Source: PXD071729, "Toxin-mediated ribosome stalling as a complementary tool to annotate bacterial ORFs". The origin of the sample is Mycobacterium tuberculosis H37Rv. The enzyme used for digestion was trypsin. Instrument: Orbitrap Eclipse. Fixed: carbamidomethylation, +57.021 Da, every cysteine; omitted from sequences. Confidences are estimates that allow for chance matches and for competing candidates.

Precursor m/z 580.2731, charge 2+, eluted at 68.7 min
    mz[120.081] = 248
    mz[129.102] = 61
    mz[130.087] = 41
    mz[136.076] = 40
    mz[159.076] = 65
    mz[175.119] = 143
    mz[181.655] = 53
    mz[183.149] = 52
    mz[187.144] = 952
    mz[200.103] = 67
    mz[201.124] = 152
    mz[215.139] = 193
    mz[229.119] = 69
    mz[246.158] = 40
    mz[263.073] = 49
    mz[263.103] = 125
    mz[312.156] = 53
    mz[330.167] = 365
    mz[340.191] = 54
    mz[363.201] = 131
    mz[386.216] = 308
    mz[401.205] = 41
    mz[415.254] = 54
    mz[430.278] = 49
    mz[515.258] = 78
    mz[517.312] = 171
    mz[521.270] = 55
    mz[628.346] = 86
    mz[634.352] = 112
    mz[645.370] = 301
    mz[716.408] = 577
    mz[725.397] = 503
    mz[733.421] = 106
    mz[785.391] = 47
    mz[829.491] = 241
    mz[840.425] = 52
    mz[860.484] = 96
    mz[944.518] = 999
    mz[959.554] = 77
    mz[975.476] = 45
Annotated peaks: 725.397: y7+ | 386.216: y4+ | 120.081: imm. F | 175.119: y1+ | 363.201: y7++ | 628.346: y6+ | 515.258: y5+ | 840.425: y8+
Putative IDs:
  GDFDPLEPGGR, 0.99
Calculated mass: 1158.5306 Da | Error: +0.9 ppm | Explained intensity: 22% | Backbone bonds with an ion: 6 of 10 | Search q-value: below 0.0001 | Source protein: Uncharacterized protein Rv3786c (Rv3786c, P9WKW9) | Organism: Mycobacterium tuberculosis | Residues whose order the peaks leave open: G1-F3, P8-G10